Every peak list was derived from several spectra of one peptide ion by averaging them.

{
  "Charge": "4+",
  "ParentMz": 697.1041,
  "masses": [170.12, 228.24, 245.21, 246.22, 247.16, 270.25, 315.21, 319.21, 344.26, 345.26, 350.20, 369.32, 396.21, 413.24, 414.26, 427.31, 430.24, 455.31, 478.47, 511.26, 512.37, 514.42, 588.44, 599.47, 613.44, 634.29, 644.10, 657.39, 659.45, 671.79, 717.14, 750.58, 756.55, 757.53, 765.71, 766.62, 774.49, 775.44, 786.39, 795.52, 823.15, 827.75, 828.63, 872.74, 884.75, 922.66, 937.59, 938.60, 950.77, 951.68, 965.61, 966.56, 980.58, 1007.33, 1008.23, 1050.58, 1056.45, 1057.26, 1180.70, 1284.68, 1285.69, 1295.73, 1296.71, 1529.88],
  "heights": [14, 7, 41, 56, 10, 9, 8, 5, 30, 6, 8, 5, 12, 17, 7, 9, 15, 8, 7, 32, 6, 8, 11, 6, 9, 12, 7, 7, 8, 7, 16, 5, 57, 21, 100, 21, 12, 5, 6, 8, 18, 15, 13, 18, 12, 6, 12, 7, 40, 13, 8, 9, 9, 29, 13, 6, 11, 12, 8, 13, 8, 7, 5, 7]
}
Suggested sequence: WDQPFVLGVVDPHDSLSHPAGVADVK - 99%
Mods: none
Elemental formula: C127H189N33O38
Theoretical neutral mass: 2784.3871 Da
Bond coverage: 15 of 25
Order not shown by the fragments: W1-Q3, P4-F5, G8-V9, S15-L16, S17-H18, G21-D24, V25-K26
Ions assigned: 228.24 -> y2-H2O | 246.22 -> y2 | 344.26 -> y3-NH3 | 413.24 -> b3-NH3 | 430.24 -> b3 | 478.47 -> y14³⁺ | 514.42 -> y5-NH3 | 588.44 -> y6 | 634.29 -> y19³⁺ | 657.39 -> b5-NH3 | 659.45 -> y7 | 717.14 -> y14²⁺ | 756.55 -> y8 | 757.53 -> y8 13C | 765.71 -> y15²⁺ | 786.39 -> y23³⁺ | 823.15 -> y16²⁺ | 872.74 -> y17²⁺ | 950.77 -> y19²⁺ | 980.58 -> y10 | 1007.33 -> y20²⁺ | 1056.45 -> y21²⁺ | 1180.70 -> y12 | 1295.73 -> y13 | 1296.71 -> y13 13C | 1529.88 -> y15

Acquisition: Organism of origin: Zea mays. Fragmentation = HCD. Fragment tolerance: 0.5 m/z.